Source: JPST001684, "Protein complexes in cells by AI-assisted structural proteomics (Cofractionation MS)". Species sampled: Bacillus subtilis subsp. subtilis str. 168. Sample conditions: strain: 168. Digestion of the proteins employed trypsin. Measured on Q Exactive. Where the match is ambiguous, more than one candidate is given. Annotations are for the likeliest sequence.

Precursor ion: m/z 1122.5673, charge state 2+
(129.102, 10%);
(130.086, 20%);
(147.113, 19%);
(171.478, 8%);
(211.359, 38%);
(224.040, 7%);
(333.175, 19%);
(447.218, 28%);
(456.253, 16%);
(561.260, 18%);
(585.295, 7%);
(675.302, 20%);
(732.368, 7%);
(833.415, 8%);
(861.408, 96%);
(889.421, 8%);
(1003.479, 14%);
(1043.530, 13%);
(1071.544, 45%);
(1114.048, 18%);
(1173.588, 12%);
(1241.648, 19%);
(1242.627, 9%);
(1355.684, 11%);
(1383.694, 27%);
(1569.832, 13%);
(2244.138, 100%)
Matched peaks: 147.113 = y1+ +K | 333.175 = y3+ +GE | 447.218 = y4+ +N | 561.260 = y5+ +N | 675.302 = y6+ +N | 889.421 = y8+ +TL | 1003.479 = y9+ +N | 1173.588 = y11+ +GL | 456.253 = b4+ | 585.295 = b5+ +E | 732.368 = b6+ +F | 861.408 = b7+ +E | 1071.544 = b9+ +PI | 1241.648 = b11+ +GL | 1355.684 = b12+ +N | 1569.832 = b14+ +TL | 129.102 = y1-H2O+ | 130.086 = y1-NH3+ | 833.415 = a7+ | 1114.048 = precursor-NH3++
Best hit: AIRDEFEPIGLNTLNNNGEK 99%
Modifications: none
Matched intensity: 67%
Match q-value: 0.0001
From protein: Protein hit (hit, O07513)
Neutral mass: 2243.120 Da
Order not shown by the fragments: A1-D4, P8-I9, G10-L11, T13-L14, G18-E19